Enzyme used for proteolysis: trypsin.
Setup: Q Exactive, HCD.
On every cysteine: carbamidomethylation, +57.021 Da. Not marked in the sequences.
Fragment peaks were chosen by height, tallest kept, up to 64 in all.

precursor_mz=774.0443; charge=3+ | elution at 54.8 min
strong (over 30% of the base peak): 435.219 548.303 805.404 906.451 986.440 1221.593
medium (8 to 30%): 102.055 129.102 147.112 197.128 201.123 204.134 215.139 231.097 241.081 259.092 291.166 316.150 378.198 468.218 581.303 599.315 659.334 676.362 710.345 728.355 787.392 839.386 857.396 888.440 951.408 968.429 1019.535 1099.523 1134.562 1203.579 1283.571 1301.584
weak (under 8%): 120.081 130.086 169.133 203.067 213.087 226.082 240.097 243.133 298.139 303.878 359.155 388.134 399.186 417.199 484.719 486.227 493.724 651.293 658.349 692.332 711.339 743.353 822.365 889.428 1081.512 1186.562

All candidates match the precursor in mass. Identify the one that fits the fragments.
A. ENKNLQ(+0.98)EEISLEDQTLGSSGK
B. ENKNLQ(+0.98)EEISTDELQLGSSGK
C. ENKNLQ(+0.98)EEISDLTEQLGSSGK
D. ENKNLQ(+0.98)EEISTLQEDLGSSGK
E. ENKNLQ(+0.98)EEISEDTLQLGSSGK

C - ENKNLQ(+0.98)EEISDLTEQLGSSGK. Ion matches (b and y): 16 for A, 17 for B, 22 for C, 16 for D and 17 for E.

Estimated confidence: firm
Annotation: 906.451 y9, 435.219 y5, 1221.593 y12, 805.404 y8, 986.440 b8, 548.303 y6, 1134.562 y11, 129.102 y1-18, 676.362 y7, 102.055 a1, 968.429 b8-18, 378.198 y4, 1019.535 y10, 291.166 y3, 659.334 y7-17, 1301.584 b11, 259.092 int(Q(+0.98)E), 839.386 b7-18, 204.134 y2, 728.355 b6, 710.345 b6-18, 857.396 b7, 787.392 y8-18, 1203.579 y12-18, 201.123 int(IS), 581.303 b5-18, 316.150 int(ISD), 147.112 y1, 197.128 int(LT-18), 241.081 int(Q(+0.98)E-18), 599.315 b5, 1283.571 b11-18, 231.097 int(TE), 1099.523 b9, 215.139 int(LT), 888.440 y9-18, 468.218 b4-18, 493.724 b8^2, 359.155 int(TEQ), 658.349 y7-18, 243.133 int(LQ(+0.98)), 889.428 y9-17, 213.087 int(TE-18), 417.199 int(SDLT), 388.134 int(Q(+0.98)EE), 651.293 b11^2, 298.139 int(ISD-18), 486.227 b4, 203.067 int(SD), 484.719 b8-18^2, 1081.512 b9-18, 130.086 y1-17, 1186.562 b10, 226.082 b2-18